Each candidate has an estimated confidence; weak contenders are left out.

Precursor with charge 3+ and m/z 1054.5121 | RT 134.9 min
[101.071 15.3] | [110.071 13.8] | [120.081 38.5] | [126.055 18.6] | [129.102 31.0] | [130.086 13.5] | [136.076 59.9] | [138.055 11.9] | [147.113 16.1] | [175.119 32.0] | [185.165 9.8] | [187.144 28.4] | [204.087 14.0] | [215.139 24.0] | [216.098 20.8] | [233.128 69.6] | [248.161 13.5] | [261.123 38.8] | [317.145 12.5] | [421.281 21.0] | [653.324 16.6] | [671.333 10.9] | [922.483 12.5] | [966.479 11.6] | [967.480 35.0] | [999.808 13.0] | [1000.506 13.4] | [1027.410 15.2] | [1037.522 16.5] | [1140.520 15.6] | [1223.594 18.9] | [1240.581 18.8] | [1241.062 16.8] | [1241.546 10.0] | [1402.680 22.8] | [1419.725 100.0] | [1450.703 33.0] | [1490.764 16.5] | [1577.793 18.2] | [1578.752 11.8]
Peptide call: YPPPLIPPRGEVNAADAFDIGSFDEEDTK selected as M+1 0.60
Observed mass: 3160.514 Da (M+1 peak)
Identified fragments: {"immonium F": 120.081, "y1-H2O": 129.102, "y1-NH3": 130.086, "immonium Y": 136.076, "y1": 147.113, "a2": 233.128, "y2": 248.161, "b2": 261.123, "PPLI internal": 421.281, "y9": 1027.410, "y10": 1140.520, "y23++": 1240.581, "y27++": 1450.703}

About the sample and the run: Taxon: Homo sapiens. Experimental condition: strain: primary erythroid progenitor (CFU-E) cells; material: whole cell lysate; clinical group: healthy donor; treatment: unstimulated, growth factor deprived; method: label-free LC-MS/MS, Q Exactive. The peptides come from proteins digested with trypsin. Fragmentation was done with HCD.